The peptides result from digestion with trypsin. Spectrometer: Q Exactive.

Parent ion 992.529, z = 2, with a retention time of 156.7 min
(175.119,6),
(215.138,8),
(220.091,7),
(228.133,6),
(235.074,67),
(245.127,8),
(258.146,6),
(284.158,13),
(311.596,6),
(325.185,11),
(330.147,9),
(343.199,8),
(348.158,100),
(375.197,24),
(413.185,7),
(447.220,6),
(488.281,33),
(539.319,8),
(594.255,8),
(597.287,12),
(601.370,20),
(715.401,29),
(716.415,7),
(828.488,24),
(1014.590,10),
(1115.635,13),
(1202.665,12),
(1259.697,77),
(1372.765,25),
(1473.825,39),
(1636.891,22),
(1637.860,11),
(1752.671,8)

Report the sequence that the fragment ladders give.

Charge 2+ and m/z 992.529 put the neutral mass of the precursor at 1983.043 Da.

Start at 19.018 (water plus a proton) and follow the y series from the C-terminus:
y(n) 375.197: +356.179 = a gap that this step does not resolve
y(n) 488.281: +113.084 = L/I
y(n) 601.370: +113.089 = L/I
y(n) 715.401: +114.031 = N
y(n) 828.488: +113.087 = L/I
y(n) 1014.590: +186.102 = a gap, perhaps S + V
y(n) 1115.635: +101.045 = T
y(n) 1202.665: +87.030 = S
y(n) 1259.697: +57.032 = G
y(n) 1372.765: +113.068 = L/I
y(n) 1473.825: +101.060 = T
y(n) 1636.891: +163.066 = Y
Delta mass, final y ion to intact peptide (MH+): 347.16 = a gap that this step does not resolve

Start at 1.007 (a proton) and follow the b series from the N-terminus:
b2 235.074: +234.067 = a gap, perhaps M(+15.99) + S
b3 348.158: +113.084 = L/I

Sequence with mass gaps: <234.067>LYTLGST<186.102>LNLL<356.179>. Any L could be I.

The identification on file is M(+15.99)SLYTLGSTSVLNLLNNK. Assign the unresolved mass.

234.067: M(+15.99)S, 234.067 by calculation
186.102: SV, 186.100 by calculation
356.179: NNK, 356.181 by calculation
Total: 1983.035 Da calculated, 1983.043 Da from the precursor.

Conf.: 99%
Assigned peaks:
215.138 internal-TL
228.133 internal-LN
235.074 b2
258.146 internal-LGS
284.158 b3-CH4SO
330.147 b3-H2O
348.158 b3
375.197 y3
447.220 b4-CH4SO
488.281 y4
594.255 b5-H2O
601.370 y5
715.401 y6
828.488 y7
1014.590 y9
1115.635 y10
1202.665 y11
1259.697 y12
1372.765 y13
1473.825 y14
1636.891 y15